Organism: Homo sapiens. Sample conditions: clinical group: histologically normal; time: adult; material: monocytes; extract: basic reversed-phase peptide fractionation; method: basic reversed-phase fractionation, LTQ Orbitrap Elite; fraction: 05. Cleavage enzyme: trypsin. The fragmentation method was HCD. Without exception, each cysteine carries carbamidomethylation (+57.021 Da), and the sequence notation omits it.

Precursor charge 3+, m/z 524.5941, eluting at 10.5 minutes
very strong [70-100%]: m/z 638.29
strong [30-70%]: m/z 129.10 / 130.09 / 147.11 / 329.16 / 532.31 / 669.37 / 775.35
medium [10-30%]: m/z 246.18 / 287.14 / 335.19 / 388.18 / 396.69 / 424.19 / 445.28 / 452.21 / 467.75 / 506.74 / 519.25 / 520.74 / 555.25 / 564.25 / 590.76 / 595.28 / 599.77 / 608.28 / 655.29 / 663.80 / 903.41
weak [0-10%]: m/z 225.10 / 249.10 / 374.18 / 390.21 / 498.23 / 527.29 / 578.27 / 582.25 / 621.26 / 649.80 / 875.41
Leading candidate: (+43.01)-ERPPDHQHSAQVK - very high
Formula: C65H102N24O22
Mass error: +0.3 ppm
Backbone bonds with an ion: 9 of 12
Protein's organism: Homo sapiens
Neutral mass: 1570.760 Da
Order taken from the database: E1-R2, P3-D5
Explained peaks: 147.11 y1, 246.18 y2, 445.28 y4, 532.31 y5, 669.37 y6, 335.19 y6++, 467.75 y8++, 329.16 b2, 638.29 b5, 775.35 b6, 388.18 b6++, 903.41 b7, 452.21 b7++, 520.74 b8++, 564.25 b9++, 599.77 b10++, 663.80 b11++, 129.10 y1-H2O, 130.09 y1-NH3, 390.21 y7-H2O++, 621.26 b5-NH3, 555.25 b9-H2O++, 590.76 b10-H2O++, 655.29 b11-NH3++, 875.41 a7, 225.10 int. HS, 287.14 int. SAQ, 424.19 int. QHSA